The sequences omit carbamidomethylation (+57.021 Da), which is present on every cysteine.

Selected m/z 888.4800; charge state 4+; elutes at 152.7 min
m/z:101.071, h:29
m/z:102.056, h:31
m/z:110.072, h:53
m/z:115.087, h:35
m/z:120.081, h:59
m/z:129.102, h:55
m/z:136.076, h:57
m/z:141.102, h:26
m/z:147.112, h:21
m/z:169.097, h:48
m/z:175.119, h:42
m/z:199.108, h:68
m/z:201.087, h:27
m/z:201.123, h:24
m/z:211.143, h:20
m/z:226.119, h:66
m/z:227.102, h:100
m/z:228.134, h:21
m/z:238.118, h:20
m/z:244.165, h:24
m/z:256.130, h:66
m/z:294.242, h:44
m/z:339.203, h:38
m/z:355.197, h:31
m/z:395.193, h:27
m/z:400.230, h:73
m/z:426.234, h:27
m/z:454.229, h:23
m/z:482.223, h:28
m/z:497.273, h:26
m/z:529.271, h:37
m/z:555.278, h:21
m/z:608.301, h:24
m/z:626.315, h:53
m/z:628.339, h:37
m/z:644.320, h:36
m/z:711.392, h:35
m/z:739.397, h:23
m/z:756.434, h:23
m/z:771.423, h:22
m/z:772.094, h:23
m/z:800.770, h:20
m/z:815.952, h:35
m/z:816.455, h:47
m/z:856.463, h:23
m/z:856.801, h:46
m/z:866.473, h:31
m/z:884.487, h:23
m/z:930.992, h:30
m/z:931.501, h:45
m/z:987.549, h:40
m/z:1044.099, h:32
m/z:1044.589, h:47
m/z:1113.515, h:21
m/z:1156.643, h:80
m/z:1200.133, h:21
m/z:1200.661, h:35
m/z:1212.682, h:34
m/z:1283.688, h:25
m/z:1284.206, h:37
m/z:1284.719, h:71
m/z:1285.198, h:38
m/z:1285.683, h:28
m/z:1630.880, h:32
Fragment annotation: 227.102 -> internal-PE | 1156.643 -> y21^2 | 400.230 -> y4 | 199.108 -> internal-TP | 226.119 -> internal-PQ | 256.130 -> y5-18^2 | 110.072 -> Imm-H | 626.315 -> b7-18 | 169.097 -> internal-PA | 816.455 -> y15^2 isotope | 856.801 -> y24^3 isotope | 931.501 -> y17^2 isotope | 175.119 -> y1 | 987.549 -> y18^2 | 339.203 -> internal-PQL | 529.271 -> y5 | 628.339 -> y6 | 1284.206 -> y24^2 | 644.320 -> b7 | 815.952 -> y15^2 | 115.087 -> a2 | 1212.682 -> y11 | 1044.099 -> y19^2 | 1630.880 -> y15 | 866.473 -> y16^2 | 102.056 -> Imm-E | 930.992 -> y17^2 | 101.071 -> Imm-Q | 482.223 -> internal-PEPAS | 426.234 -> internal-SPQL | 201.087 -> internal-AE | 395.193 -> internal-PEPA | 141.102 -> internal-PA-28 | 1283.688 -> y12 | 201.123 -> internal-SL | 856.463 -> y24^3 | 739.397 -> b8-18 | 756.434 -> y7 | 884.487 -> y8 | 454.229 -> b5-18 | 771.423 -> y21^3 | 1200.133 -> y22^2 | 555.278 -> b6-18 | 211.143 -> internal-IP
Rank 1: AAESLTAIPEPASPQLLETPIHASQIQKVEPAGR picked at isotope +1
Assignment confidence: highly likely
Molecular formula: C156H257N43O51; Calculated monoisotopic mass: 3548.8839 Da; Share of listed intensity explained: 71%; Bond coverage: 17 of 33; Taxon: Homo sapiens; Measured neutral mass: 3549.891 Da (M+1 peak); Stretches of unproven order: A1-A7, I8-E10, P11-A12, P14-Q15, P20-H22, S24-I26, P31-G33

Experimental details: This sample is of Homo sapiens origin. Recorded for this sample: material: peripheral blood mononuclear cells; treatment: inflammatory stimulation plus dexamethasone; extract: nuclear proteins; method: Q Exactive LC-MS/MS. The sample was digested using trypsin. Peptides were fragmented with HCD.